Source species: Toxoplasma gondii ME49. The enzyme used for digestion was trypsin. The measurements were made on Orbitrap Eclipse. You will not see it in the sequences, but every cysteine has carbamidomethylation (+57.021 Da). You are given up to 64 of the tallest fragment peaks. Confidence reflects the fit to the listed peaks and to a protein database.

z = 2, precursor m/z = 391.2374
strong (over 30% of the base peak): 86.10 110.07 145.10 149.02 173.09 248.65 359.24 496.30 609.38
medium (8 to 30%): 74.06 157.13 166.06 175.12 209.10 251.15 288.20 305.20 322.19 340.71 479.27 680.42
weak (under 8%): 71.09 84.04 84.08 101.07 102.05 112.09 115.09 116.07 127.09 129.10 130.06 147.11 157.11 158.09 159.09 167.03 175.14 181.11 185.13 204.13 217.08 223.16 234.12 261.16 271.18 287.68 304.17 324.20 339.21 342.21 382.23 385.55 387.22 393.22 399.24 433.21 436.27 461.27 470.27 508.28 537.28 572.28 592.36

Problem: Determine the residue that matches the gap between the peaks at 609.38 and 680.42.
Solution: The residue matching the gap of 71.04 is alanine (A), residue mass 71.04.

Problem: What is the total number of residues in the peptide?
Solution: 7 residues.

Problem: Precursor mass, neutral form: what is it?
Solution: (m/z − 1.00728) × 2 = 780.460 Da.

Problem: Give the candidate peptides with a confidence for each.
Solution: TAIHALR
P(correct): 99%
Alternative assignments: none found

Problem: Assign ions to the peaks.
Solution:
496.30	y4
248.65	y4²⁺
86.10	immonium L/I
359.24	y3
145.10	a2
609.38	y5
110.07	immonium H
173.09	b2
175.12	y1
305.20	y5²⁺
209.10	int(HA)
322.19	int(AIH)
251.15	int(IH)
157.13	int(AI-CO)
288.20	y2
680.42	y6
74.06	a1
479.27	y4-NH3
340.71	y6²⁺
158.09	y1-NH3
185.13	int(AI)
342.21	y3-NH3
223.16	int(IH-CO)
181.11	int(HA-CO)
112.09	immonium R-NH3
271.18	y2-NH3
592.36	y5-NH3
382.23	precursor-H2O²⁺
393.22	int(AIHA)
157.11	y1-H2O

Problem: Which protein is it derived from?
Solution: Ribosomal protein RPL30 (RPL30, A0A125YGX9), residues 32 to 38.

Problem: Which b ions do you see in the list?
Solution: b2.

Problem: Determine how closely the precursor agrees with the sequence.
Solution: Calculation gives m/z 391.2376, hence an error of -0.5 ppm.

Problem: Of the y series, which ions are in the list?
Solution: y1, y2, y3, y4, y5 and y6.